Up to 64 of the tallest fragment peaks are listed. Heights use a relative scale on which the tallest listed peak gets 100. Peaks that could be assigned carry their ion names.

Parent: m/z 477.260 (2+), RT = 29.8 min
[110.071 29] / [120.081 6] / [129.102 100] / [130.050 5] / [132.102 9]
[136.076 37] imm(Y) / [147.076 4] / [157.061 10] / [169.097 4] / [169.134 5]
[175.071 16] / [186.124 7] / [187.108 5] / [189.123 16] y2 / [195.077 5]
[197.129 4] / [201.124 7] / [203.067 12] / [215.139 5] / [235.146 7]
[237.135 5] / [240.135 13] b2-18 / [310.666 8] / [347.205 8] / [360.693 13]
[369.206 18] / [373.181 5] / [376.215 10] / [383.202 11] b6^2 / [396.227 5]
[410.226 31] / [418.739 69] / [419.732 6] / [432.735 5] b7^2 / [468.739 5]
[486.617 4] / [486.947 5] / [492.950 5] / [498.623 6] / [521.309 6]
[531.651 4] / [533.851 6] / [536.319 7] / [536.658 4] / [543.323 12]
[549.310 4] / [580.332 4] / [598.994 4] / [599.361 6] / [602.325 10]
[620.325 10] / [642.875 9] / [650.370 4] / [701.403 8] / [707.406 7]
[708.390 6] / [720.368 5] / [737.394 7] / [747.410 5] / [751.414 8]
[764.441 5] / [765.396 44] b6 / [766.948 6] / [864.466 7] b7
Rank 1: KEKLCYVA 85%
PTMs: none; Explained intensity: 18%; Bond coverage: 2 of 7; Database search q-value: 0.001; Precursor neutral mass: 952.505 Da; Order not fixed by the main ion series: K1-Y6

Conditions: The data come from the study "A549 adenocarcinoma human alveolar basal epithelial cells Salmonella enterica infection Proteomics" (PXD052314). The study covers Escherichia coli and Homo sapiens. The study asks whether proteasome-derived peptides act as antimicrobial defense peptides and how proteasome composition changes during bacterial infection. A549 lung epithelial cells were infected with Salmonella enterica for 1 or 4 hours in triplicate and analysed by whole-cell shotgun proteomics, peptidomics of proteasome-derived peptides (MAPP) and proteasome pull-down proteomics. The sample: strain: A549; material: cells. No enzymatic digestion preceded the measurement of these peptides. Instrument: Orbitrap Exploris 480 (fragmentation by HCD).